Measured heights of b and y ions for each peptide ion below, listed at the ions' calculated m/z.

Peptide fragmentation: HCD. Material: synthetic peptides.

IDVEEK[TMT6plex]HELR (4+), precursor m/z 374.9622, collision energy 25
175.119 160 y1
229.118 60 b2
277.656 60 y4^2
288.203 110 y2
304.526 30 y5^3
347.540 40 y6^3
390.554 140 y7^3
417.246 100 y3
423.577 400 y8^3
456.285 130 y5^2
461.919 999 y9^3
520.806 230 y6^2
554.305 150 y4
585.327 609 y7^2
634.862 20 y8^2

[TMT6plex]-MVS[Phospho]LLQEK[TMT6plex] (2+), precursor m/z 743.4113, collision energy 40
361.211 999 b1
376.276 699 y1
460.279 400 b2
505.318 330 y2
633.377 350 y3
746.461 230 y4
853.446 10 b5
859.545 120 y5

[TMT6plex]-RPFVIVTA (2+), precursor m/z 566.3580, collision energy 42
191.103 460 y2
290.171 10 y3
365.234 799 b4^2
386.271 240 b1
421.776 999 b5^2
471.310 280 b6^2
521.834 50 b7^2
630.393 120 b3
729.461 490 b4
842.545 340 b5
941.613 50 b6

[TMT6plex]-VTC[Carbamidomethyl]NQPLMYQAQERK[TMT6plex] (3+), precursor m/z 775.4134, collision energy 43
266.692 160 y2^2
329.239 809 b1
331.213 70 y3^2
376.276 999 y1
430.286 649 b2
532.377 160 y2
590.317 470 b3
641.842 60 y8^2
704.360 549 b4
746.911 140 y10^2
832.418 739 b5
860.515 140 y5
988.574 70 y6
1042.555 80 b7
1151.637 130 y7
1282.677 100 y8

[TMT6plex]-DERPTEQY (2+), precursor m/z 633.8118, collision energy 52
182.081 356 y1
310.140 299 y2
345.197 999 b1
474.240 700 b2
630.341 126 b3
637.283 80 y5
922.427 172 y7

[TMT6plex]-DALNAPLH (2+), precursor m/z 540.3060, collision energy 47
156.077 999 y1
269.161 50 y2
345.197 250 b1
366.214 30 y3
416.234 410 b2
529.318 340 b3
643.361 609 b4
714.398 150 b5
811.451 10 b6

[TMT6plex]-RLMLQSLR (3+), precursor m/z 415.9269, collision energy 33
175.119 869 y1
188.121 10 y3^2
193.639 260 b1^2
250.181 80 b2^2
252.150 20 y4^2
288.203 100 y2
308.692 30 y5^2
315.702 120 b3^2
372.244 170 b4^2
375.235 659 y3
386.271 30 b1
436.273 629 b5^2
479.789 999 b6^2
499.355 10 b2
503.294 789 y4
536.331 290 b7^2
616.378 340 y5
630.396 20 b3
743.480 30 b4
747.418 110 y6
860.502 80 y7
871.539 30 b5
958.571 50 b6

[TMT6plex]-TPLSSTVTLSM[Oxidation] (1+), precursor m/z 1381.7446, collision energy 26
253.085 20 y2
331.218 180 b1
366.169 20 y3
467.217 20 y4
541.355 150 b3
628.387 150 b4
667.333 10 y6
715.419 130 b5
816.466 340 b6
915.535 929 b7
1016.583 749 b8
1051.534 410 y10
1129.667 999 b9
1216.699 729 b10